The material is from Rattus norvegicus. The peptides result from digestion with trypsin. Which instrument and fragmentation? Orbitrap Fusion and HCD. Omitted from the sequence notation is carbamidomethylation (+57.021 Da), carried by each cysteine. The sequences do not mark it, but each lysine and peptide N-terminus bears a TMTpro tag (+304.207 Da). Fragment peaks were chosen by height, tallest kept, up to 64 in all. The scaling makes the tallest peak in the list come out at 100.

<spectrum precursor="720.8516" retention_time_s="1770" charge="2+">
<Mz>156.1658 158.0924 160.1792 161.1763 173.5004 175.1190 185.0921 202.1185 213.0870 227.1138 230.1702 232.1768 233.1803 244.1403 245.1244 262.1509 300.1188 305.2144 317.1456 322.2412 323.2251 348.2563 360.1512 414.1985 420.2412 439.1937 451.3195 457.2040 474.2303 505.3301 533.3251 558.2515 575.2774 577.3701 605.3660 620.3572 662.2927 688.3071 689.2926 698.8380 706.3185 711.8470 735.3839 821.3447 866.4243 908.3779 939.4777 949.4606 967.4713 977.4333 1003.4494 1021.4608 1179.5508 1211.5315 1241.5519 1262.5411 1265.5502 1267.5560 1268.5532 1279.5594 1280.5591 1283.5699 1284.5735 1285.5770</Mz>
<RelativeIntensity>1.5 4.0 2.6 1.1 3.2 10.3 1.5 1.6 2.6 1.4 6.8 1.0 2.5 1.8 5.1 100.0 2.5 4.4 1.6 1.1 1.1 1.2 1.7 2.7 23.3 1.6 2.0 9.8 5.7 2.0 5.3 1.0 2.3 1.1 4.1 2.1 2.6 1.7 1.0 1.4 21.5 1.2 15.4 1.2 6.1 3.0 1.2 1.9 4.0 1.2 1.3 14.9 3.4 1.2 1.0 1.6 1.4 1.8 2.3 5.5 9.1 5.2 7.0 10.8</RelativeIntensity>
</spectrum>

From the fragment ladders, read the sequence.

The precursor appears at m/z 720.8516 with charge 2+; its neutral mass is 1439.689 Da.

y ladder, starting at 19.018 for water plus a proton, read from the C-terminus:
y1 175.1190: +156.1012 = R
y2 262.1509: +87.0319 = S
y4 474.2303: +212.0794 = perhaps D + P (order unknown)
y5 575.2774: +101.0471 = T
y6 706.3185: +131.0411 = M
y7 821.3447: +115.0262 = D
y8 908.3779: +87.0332 = S
y9 1021.4608: +113.0829 = L/I
Gap from the last y ion to MH+: 419.24 = D with the terminal +304.21

From the N-terminus, the b series, with one proton (1.007) as its origin:
b1 420.2412: +419.2339 = D with the terminal +304.21
b2 533.3251: +113.0839 = L/I
b3 620.3572: +87.0321 = S
b4 735.3839: +115.0267 = D
b5 866.4243: +131.0404 = M
b6 967.4713: +101.0470 = T
b8 1179.5508: +212.0795 = perhaps D + P (order unknown)
What remains between the final b ion and the whole peptide (MH+, less water)? 243.13 = perhaps R + S (order unknown)

Partial sequence: DLSDMT(212.0795 Da)SR. L stands for leucine or isoleucine, which have the same mass.

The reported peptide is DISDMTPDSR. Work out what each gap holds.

PD weighs 212.080, for the gap of 212.0795.
Total: 1439.689 Da calculated, 1439.689 Da from the precursor.

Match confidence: very strong
Fragment matches: 175.1190 [y1], 262.1509 [y2], 474.2303 [y4], 575.2774 [y5], 706.3185 [y6], 821.3447 [y7], 908.3779 [y8], 1021.4608 [y9], 420.2412 [b1], 533.3251 [b2], 620.3572 [b3], 735.3839 [b4], 866.4243 [b5], 967.4713 [b6], 1179.5508 [b8], 158.0924 [y1-17], 244.1403 [y2-18], 245.1244 [y2-17], 360.1512 [y3-17], 457.2040 [y4-17], 558.2515 [y5-17], 688.3071 [y6-18], 689.2926 [y6-17], 1003.4494 [y9-18], 949.4606 [b6-18], 505.3301 [a2], 939.4777 [a6], 711.8470 [p-18^2+], 185.0921 [int. PD-28], 213.0870 [int. PD], 300.1188 [int. PDS], 305.2144 [intact tag]